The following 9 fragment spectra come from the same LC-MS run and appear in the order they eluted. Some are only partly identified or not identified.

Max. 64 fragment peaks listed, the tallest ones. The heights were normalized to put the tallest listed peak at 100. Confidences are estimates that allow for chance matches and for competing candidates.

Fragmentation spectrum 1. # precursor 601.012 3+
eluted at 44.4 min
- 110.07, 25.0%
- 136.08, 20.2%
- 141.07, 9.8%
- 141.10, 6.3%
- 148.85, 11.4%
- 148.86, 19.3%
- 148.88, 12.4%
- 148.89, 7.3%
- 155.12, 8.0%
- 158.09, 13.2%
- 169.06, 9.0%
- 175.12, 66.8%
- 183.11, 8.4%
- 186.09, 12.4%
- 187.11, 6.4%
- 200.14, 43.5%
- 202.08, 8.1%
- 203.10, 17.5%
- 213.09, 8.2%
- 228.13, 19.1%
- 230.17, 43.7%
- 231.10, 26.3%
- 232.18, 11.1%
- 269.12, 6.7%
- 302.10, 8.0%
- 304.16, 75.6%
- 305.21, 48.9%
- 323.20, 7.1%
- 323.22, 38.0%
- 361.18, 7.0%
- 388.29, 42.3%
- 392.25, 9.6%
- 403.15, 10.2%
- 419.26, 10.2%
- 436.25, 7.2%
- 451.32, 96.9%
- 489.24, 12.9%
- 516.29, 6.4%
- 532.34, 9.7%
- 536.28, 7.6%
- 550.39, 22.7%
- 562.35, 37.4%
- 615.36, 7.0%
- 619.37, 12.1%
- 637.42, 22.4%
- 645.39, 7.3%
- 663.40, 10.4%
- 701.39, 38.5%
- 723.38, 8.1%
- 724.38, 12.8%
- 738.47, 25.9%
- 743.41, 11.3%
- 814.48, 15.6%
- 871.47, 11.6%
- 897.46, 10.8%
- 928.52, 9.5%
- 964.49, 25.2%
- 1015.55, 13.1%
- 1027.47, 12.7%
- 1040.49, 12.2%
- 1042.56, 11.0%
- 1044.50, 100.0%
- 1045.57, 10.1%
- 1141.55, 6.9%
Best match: K(+304.21)ETEGDVTSVK(+304.21) (confidence 0.95)
Measured neutral mass: 1800.014 Da
Peak labels:
451.32	y1
550.39	y2
637.42	y3
738.47	y4
562.35	b2
663.40	b3
964.49	b6
645.39	b3-H2O
323.20	b3-H2O++
302.10	int EGD
403.15	int TEGD
305.21	intact tag

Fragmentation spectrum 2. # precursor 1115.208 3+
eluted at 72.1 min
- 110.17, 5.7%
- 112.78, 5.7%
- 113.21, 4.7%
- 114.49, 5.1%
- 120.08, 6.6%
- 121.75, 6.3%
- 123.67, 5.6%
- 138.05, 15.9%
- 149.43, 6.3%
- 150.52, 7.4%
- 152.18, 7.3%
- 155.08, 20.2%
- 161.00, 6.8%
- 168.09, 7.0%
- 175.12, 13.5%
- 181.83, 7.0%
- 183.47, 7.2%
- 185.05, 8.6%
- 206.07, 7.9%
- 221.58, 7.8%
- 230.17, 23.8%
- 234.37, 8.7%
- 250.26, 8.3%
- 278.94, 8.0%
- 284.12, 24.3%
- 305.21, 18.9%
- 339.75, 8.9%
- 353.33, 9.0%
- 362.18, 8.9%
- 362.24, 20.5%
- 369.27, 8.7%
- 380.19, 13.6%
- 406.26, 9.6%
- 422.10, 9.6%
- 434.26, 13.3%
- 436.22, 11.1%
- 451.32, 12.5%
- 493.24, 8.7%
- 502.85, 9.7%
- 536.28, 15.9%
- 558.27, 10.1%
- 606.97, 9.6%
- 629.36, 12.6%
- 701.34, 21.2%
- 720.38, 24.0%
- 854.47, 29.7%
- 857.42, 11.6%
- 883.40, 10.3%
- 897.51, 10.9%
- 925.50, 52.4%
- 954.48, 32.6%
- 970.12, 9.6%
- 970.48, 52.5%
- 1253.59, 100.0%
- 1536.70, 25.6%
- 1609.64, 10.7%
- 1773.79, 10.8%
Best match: (+304.21)-GPP(+15.99)GPAGAPGPQGFQGNPGEPGEP(+15.99)GVSGPMGPR (confidence 0.30); (+304.21)-GPP(+15.99)GPAGAPGPQGFQGNPGEP(+15.99)GEPGVSGPMGPR (confidence 0.10)
Measured neutral mass: 3342.602 Da
Peak labels (best match):
175.12	y1
701.34	y7
857.42	y9
970.48	y10
1253.59	y13
1536.70	y16
362.24	b1
629.36	b4
854.47	b7
925.50	b8
897.51	a8
155.08	int GP
284.12	int PGE
380.19	int PGPQ
436.22	int PP(+15.99)GPA
493.24	int PP(+15.99)GPAG
558.27	int PQGFQ
120.08	immonium F
305.21	intact tag

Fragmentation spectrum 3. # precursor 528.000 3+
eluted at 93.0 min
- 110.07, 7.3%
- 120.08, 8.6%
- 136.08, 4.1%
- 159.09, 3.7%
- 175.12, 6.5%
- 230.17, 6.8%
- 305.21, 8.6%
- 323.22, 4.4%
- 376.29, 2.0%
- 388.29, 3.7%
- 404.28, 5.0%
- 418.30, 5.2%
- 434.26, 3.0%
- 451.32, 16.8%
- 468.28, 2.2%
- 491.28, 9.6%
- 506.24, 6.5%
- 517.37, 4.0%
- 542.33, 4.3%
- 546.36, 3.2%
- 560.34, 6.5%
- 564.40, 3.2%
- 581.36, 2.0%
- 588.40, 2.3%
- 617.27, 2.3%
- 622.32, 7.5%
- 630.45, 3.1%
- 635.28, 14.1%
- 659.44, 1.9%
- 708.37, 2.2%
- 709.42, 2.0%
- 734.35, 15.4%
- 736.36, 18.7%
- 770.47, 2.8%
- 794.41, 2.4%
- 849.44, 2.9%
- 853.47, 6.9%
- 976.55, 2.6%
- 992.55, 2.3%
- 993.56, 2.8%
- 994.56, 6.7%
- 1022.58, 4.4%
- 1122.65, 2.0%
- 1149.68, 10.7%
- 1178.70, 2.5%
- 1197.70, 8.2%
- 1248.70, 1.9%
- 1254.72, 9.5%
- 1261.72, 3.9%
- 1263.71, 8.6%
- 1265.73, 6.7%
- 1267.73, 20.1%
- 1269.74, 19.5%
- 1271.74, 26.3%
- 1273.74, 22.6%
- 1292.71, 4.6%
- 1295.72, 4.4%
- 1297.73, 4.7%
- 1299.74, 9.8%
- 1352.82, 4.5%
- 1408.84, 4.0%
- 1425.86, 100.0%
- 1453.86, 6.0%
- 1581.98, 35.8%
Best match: (+304.21)-VLLVPGPEK(+304.21) with a sodium ion in place of a proton (+21.982 Da) (unlocalised) (confidence 0.40)
Measured neutral mass: 1580.978 Da
Peak labels:
451.32	y1
853.47	y5
1178.70	y8
404.28	b1
517.37	b2
630.45	b3
376.29	a1
1581.98	prec
305.21	intact tag

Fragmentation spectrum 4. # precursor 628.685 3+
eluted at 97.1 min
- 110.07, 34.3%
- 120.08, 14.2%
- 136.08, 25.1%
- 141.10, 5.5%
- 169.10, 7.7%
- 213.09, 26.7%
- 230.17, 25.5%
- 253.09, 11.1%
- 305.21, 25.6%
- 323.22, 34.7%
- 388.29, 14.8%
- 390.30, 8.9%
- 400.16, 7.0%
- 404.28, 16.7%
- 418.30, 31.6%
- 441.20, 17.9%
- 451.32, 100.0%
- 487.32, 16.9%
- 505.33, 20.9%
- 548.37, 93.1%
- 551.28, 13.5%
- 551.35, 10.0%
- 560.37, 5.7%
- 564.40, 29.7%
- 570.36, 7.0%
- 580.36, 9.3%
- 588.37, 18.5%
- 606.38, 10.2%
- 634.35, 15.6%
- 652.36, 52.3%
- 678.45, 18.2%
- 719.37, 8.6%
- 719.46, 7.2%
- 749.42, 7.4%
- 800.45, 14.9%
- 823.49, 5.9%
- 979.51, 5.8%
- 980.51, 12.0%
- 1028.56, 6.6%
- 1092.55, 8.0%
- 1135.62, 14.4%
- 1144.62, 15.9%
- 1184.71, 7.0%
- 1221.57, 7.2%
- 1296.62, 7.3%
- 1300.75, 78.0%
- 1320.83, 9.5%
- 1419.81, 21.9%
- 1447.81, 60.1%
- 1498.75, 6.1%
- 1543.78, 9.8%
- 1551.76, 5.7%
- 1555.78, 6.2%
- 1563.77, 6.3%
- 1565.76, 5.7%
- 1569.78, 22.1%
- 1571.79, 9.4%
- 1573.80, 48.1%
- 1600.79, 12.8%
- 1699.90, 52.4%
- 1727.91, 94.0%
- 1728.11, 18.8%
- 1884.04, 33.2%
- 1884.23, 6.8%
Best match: (+304.21)-MVVDSAYEVIK(+304.21) with a sodium ion in place of a proton (+21.982 Da); the site is not settled (confidence 0.35)
Measured neutral mass: 1883.033 Da
Peak labels:
451.32	y1
564.40	y2
1135.62	y7
749.42	b4
1221.57	b8
1884.04	prec
136.08	immonium Y
305.21	intact tag

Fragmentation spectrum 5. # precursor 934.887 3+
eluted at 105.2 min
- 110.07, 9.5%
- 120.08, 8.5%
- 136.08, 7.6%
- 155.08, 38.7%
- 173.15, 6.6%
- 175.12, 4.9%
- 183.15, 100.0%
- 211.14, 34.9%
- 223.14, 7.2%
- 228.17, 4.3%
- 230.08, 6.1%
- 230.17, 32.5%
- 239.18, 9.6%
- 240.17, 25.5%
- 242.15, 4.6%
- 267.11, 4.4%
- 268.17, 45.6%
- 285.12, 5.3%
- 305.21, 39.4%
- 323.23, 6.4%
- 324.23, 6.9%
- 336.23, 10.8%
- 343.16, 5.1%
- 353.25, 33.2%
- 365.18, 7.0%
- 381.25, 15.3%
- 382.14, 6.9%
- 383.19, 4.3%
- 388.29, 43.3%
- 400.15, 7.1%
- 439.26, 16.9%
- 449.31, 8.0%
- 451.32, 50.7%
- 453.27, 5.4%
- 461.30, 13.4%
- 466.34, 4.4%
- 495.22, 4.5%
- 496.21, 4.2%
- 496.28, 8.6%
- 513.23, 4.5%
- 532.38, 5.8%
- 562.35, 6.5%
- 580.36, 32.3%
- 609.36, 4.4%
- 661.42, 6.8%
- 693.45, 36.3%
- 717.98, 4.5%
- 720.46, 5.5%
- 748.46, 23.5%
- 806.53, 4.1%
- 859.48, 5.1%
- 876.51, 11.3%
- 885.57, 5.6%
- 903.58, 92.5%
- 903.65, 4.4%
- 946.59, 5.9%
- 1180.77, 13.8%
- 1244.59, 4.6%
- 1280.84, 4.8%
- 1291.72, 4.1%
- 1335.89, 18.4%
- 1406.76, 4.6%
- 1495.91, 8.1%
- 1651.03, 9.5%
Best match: IGPILDNSTLQSEVK(+304.21)PILEK(+304.21) (confidence 0.98)
Source protein: Serine/threonine-protein phosphatase 2A 65 kDa regulatory subunit A alpha isoform (Ppp2r1a, Q76MZ3) | Location: 547-566 | Measured neutral mass: 2801.639 Da
Peak labels:
451.32	y1
580.36	y2
693.45	y3
806.53	y4
903.58	y5
1335.89	y6
717.98	y7++
1651.03	y9
946.59	y11++
268.17	b3
381.25	b4
609.36	b6
562.35	y2-H2O
885.57	y5-H2O
240.17	a3
353.25	a4
324.23	int PIL
343.16	int LDN
439.26	int PILD
453.27	int PILE
661.42	int EVK(+304.21)
748.46	int SEVK(+304.21)
305.21	intact tag

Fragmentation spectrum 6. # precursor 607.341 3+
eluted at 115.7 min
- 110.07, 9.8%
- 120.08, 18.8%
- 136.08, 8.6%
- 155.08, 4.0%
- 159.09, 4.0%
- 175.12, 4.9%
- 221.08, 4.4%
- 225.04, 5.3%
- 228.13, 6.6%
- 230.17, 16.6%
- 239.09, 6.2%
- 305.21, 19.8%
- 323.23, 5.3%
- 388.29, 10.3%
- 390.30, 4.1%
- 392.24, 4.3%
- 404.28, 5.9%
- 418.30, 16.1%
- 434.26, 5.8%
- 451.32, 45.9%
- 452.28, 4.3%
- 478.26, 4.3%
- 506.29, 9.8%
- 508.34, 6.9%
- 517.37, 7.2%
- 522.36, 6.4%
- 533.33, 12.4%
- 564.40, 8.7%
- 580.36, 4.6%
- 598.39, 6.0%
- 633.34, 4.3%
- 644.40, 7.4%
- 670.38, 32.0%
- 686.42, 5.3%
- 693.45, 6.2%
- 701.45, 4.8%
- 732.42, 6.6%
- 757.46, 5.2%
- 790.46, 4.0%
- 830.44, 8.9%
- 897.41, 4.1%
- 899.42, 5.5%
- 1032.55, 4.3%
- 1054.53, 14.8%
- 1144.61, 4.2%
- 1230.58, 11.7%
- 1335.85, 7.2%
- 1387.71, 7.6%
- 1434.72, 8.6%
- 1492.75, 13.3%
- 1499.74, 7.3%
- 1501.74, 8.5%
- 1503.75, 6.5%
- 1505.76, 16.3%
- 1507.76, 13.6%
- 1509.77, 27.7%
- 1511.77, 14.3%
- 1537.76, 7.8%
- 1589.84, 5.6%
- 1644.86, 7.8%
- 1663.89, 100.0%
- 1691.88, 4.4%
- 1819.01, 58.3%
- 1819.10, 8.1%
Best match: (+304.21)-IQELEDMLAK(+304.21) plus a sodium ion in place of a proton (+21.982 Da), site not determined (confidence 0.40)
Measured neutral mass: 1819.001 Da
Peak labels:
451.32	y1
522.36	y2
418.30	b1
1054.53	b6
390.30	a1
305.21	intact tag

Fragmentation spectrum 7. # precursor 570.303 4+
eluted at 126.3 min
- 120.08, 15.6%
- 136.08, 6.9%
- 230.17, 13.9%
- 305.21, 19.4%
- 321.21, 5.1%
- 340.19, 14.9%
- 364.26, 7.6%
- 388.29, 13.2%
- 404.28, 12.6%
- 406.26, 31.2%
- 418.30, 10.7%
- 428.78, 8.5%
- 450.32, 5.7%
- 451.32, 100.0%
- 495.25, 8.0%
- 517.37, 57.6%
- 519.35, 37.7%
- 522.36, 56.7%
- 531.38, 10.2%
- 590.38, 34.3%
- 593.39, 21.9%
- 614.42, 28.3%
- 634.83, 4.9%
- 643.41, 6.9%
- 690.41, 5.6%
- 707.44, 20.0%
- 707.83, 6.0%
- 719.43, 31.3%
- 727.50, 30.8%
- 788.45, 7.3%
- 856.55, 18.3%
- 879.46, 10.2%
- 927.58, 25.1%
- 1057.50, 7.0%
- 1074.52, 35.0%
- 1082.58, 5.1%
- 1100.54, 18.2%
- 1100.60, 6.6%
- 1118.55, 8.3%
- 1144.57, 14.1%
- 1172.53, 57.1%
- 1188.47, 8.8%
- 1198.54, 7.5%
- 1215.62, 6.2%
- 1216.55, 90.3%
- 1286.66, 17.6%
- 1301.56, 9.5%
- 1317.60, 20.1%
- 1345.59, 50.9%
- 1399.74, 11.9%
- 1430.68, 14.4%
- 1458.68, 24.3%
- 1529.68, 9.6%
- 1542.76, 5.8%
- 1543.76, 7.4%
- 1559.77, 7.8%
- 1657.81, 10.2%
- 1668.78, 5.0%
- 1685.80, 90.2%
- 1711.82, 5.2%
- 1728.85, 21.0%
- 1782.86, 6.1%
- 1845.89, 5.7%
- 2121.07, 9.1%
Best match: (+304.21)-TIAEC(+57.02)LADELINAAK(+304.21) with a calcium ion in place of two protons (+37.947 Da); the site is not settled (confidence 0.90)
Source protein: Small ribosomal subunit protein uS7 (Rps5, P97461) | Location: 168-182 | Measured neutral mass: 2277.183 Da
Peak labels:
451.32	y1
522.36	y2
593.39	y3
707.44	y4
1215.62	y8
1286.66	y9
1399.74	y10
1559.77	y11
406.26	b1
519.35	b2
590.38	b3
719.43	b4
879.46	b5
1216.55	b8
1345.59	b9
1458.68	b10
1685.80	b12
690.41	y4-NH3
634.83	y9-H2O++
1542.76	y11-NH3
1198.54	b8-H2O
1668.78	b12-NH3
1317.60	a9
1430.68	a10
1657.81	a12
305.21	intact tag
1543.76	y11-NH3 isotope

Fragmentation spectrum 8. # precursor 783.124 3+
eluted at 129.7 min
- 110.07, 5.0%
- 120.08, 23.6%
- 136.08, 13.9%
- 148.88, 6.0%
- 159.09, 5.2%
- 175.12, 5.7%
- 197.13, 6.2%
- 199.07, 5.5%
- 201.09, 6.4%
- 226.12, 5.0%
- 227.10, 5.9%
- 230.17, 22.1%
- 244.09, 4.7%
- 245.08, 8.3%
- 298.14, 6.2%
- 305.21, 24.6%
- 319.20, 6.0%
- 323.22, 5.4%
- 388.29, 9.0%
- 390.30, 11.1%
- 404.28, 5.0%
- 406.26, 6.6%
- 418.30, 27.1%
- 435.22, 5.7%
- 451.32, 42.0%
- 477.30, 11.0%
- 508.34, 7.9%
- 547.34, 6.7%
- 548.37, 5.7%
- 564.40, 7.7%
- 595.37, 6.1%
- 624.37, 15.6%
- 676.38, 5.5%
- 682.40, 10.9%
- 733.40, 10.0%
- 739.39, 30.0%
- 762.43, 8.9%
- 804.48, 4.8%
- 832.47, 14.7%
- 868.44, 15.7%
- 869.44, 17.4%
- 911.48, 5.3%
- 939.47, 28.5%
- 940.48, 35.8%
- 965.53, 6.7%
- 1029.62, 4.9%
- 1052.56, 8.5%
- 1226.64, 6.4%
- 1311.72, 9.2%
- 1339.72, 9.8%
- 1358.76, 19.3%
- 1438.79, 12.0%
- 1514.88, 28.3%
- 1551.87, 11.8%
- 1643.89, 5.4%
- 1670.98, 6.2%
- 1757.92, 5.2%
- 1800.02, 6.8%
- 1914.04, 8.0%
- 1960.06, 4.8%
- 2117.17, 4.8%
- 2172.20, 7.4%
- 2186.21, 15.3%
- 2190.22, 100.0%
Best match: (+304.21)-IEREK(+304.21)EELMEK(+304.21) selected as M+1 (confidence 0.98)
Source protein: Moesin (Msn, P26041) | Location: 340-350 | Measured neutral mass: 2346.350 Da (M+1 peak)
Peak labels:
451.32	y1
1514.88	y7
1800.02	y9
418.30	b1
547.34	b2
390.30	a1
305.21	intact tag

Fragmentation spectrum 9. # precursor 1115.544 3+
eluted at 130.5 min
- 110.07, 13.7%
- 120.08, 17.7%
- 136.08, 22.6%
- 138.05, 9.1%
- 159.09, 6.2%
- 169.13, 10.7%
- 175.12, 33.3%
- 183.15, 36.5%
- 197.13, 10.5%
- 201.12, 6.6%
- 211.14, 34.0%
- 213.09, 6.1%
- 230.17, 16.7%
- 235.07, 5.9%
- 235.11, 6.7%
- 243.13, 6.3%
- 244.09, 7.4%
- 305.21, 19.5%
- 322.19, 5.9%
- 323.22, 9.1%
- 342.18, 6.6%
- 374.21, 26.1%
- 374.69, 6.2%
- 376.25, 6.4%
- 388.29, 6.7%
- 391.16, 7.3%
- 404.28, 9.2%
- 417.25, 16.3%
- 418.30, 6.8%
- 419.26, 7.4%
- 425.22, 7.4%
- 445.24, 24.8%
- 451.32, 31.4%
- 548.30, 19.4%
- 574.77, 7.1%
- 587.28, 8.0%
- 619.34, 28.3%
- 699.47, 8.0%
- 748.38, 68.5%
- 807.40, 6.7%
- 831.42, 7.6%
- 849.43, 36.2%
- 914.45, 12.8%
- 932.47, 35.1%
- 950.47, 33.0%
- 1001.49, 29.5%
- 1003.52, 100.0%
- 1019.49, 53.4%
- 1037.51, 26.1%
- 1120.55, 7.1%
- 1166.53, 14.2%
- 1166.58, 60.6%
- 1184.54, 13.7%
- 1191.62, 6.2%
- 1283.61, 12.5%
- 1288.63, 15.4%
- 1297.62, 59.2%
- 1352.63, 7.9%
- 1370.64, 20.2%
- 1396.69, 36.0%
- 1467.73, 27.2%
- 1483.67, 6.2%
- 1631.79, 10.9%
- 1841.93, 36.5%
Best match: (+304.21)-NEAETTSM(+15.99)VSMPLYAVMYPVFNELER selected as M+3 (confidence 0.99)
Source protein: Programmed cell death protein 10 (Pdcd10, Q8VE70) | Location: 10-35 | Measured neutral mass: 3343.610 Da (M+3 peak)
Peak labels:
175.12	y1
417.25	y3
807.40	y6
1003.52	y8
1166.58	y9
1297.62	y10
1396.69	y11
1467.73	y12
419.26	b1
548.30	b2
619.34	b3
748.38	b4
849.43	b5
950.47	b6
1037.51	b7
1184.54	b8
1283.61	b9
1370.64	b10
831.42	b5-H2O
932.47	b6-H2O
1019.49	b7-H2O
1120.55	b8-CH4SO
1166.53	b8-H2O
1352.63	b10-H2O
1483.67	b11-H2O
169.13	int PV-CO
183.15	int PL-CO
197.13	int PV
211.14	int PL
235.07	int SM(+15.99)
235.11	int YA
243.13	int EL
244.09	int NE
342.18	int MPL
374.21	int PLY
391.16	int FNE
445.24	int PLYA
587.28	int PVFNE
120.08	immonium F
136.08	immonium Y
305.21	intact tag

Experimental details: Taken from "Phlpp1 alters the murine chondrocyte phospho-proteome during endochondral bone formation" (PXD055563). Organism of origin: Mus musculus. Conditions of this sample: material: chondrocytes; extract: total protein (unenriched); fraction: 06. The peptides result from digestion with trypsin. Tandem mass spectra were obtained on Orbitrap Fusion Lumos.